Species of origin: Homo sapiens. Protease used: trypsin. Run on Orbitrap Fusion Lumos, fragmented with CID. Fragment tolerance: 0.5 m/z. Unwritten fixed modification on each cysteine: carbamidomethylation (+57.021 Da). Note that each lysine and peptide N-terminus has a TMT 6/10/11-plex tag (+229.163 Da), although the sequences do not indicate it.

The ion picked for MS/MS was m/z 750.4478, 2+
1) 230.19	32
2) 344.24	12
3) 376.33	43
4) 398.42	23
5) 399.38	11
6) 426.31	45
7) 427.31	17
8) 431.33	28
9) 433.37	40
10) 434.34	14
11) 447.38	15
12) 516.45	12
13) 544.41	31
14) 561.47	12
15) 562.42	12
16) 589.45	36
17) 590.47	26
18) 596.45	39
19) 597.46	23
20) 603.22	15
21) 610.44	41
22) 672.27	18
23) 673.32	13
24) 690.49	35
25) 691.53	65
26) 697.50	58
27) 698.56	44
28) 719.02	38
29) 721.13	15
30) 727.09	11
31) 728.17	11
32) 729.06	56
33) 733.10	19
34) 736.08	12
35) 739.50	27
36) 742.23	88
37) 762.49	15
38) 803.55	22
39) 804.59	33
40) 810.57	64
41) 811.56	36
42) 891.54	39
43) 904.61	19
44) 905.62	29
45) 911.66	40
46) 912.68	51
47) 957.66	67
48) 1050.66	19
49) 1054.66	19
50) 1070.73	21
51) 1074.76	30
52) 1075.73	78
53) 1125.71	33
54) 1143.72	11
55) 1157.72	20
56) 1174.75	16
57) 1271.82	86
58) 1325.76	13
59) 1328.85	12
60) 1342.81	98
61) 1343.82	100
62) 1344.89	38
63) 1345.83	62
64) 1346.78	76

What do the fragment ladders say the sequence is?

For the precursor at m/z 750.4478 in charge state 2+, the neutral mass is 1498.881 Da.

Beginning at water plus a proton (19.018), read the y ions from the C-terminus:
y1 376.33: +357.31 = K(+229.16)
y2 433.37: +57.04 = G
y3 596.45: +163.08 = Y
y4 697.50: +101.05 = T
y5 810.57: +113.07 = L/I
y6 911.66: +101.09 = T
y7 1074.76: +163.10 = Y
Step from the last y ion to MH+: 425.13 = a gap (could be P + V, after taking off the terminal +229.16, in either order)

Starting from a proton (1.007), the b series reads from the N-terminus:
b2 426.31: +425.30 = a gap (could be P + V, after taking off the terminal +229.16, in either order)
b3 589.45: +163.14 = Y
b4 690.49: +101.04 = T
b5 803.55: +113.06 = L/I
b6 904.61: +101.06 = T
Subtracting water and the last b ion from MH+: 577.27 = a gap, not read here

Combined: (425.30 Da)YTLTYGK. These steps give only the mass of each gap. Any L could be I.

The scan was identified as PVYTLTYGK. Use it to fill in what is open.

425.30 = (tmt)-PV (calculated 425.284)
The peptide's calculated mass is 1498.880 Da.

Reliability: 0.99
Assigned peaks:
y1: 376.33
a2: 398.42
b2: 426.31
b2+i: 427.31
y2: 433.37
y2+i: 434.34
y6-H2O²⁺: 447.38
a3: 561.47
b3: 589.45
y3: 596.45
b4: 690.49
y4: 697.50
b5: 803.55
y5: 810.57
y5+i: 811.56
b6: 904.61
y6: 911.66
y7: 1074.76